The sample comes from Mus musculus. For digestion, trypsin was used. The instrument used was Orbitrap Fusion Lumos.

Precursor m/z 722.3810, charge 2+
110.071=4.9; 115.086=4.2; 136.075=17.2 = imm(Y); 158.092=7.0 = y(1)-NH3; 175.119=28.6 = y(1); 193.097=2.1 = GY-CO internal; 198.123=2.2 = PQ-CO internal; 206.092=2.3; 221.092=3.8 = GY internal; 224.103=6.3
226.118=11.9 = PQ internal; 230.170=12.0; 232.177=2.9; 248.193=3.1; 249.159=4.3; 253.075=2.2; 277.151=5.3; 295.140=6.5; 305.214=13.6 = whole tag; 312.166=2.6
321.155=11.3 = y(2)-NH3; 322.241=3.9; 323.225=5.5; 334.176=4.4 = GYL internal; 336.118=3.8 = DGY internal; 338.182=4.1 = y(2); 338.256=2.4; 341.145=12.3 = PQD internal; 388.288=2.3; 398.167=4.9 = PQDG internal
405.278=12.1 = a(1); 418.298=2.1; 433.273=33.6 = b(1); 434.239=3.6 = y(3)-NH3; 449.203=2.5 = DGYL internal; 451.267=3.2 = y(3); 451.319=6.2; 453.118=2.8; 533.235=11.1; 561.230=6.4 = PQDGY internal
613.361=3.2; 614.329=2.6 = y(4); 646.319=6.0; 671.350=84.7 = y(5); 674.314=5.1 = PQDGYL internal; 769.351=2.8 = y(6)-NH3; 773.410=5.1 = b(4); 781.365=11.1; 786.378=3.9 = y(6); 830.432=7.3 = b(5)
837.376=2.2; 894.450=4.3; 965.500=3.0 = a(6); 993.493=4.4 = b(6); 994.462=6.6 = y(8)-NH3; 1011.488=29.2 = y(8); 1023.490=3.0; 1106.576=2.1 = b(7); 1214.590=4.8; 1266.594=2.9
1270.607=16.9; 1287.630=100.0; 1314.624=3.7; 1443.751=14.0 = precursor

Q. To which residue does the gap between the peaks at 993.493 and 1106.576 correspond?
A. The step is 113.083; leucine or isoleucine (L/I) has residue mass 113.084 and matches it.

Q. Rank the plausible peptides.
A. [+304.2071]-QPQDGYLYR
Match probability: 0.99

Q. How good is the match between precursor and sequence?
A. The mass error is -0.3 ppm, as the calculated m/z is 722.3812.

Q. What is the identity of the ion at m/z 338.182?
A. Peak at m/z 338.182, assigned y(2): the last 2 residues (YR), charge 1+.